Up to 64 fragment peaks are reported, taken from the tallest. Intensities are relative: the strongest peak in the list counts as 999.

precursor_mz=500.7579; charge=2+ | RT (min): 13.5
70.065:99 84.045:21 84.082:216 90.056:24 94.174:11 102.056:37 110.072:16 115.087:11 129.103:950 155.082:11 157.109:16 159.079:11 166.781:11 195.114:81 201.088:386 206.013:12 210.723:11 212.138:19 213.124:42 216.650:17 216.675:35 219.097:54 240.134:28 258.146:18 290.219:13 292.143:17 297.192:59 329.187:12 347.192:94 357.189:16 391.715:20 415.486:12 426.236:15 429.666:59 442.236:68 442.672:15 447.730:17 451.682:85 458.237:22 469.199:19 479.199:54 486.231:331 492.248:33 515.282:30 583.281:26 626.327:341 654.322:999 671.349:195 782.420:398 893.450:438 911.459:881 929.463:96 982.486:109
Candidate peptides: {"REAEPAKEA": "very strong"}
Modifications: none; Calculated mass: 999.4985 Da; Precursor mass error: +2.7 ppm; Intensity explained: 70%; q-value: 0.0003; Protein match: Nischarin (NISCH, Q9Y2I1); Position in protein: 11-19; Taxon: Homo sapiens; Observed mass: 999.501 Da; Stretches of unproven order: R1-A3
Interpreted peaks:
70.065 99 imm. P
84.045 21 imm. E-H2O
84.082 216 imm. K-NH3
90.056 24 y1
94.174 11 ?
102.056 37 imm. E
110.072 16 ?
115.087 11 ?
129.103 950 ?
155.082 11 ?
157.109 16 ?
159.079 11 ?
166.781 11 ?
195.114 81 ?
201.088 386 y2-H2O
206.013 12 ?
210.723 11 ?
212.138 19 ?
213.124 42 ?
216.650 17 ?
216.675 35 ?
219.097 54 y2
240.134 28 ?
258.146 18 y5²⁺
290.219 13 ?
292.143 17 b5²⁺
297.192 59 int(PAK)
329.187 12 y3-H2O
347.192 94 y3
357.189 16 b3
391.715 20 b7²⁺
415.486 12 ?
426.236 15 int(EPAK)
429.666 59 ?
442.236 68 ?
442.672 15 ?
447.730 17 ?
451.682 85 ?
458.237 22 a4
469.199 19 b4-NH3
479.199 54 ?
486.231 331 b4
492.248 33 p-NH3²⁺
515.282 30 y5
583.281 26 b5
626.327 341 y6-H2O
654.322 999 b6
671.349 195 ?
782.420 398 b7
893.450 438 b8-H2O
911.459 881 b8
929.463 96 ?
982.486 109 ?

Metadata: Sampled organism(s): Homo sapiens. Sample details: extract: MHC class I immunoprecipitated peptides. Undigested sample; no protease applied. These spectra were measured on orbitrap.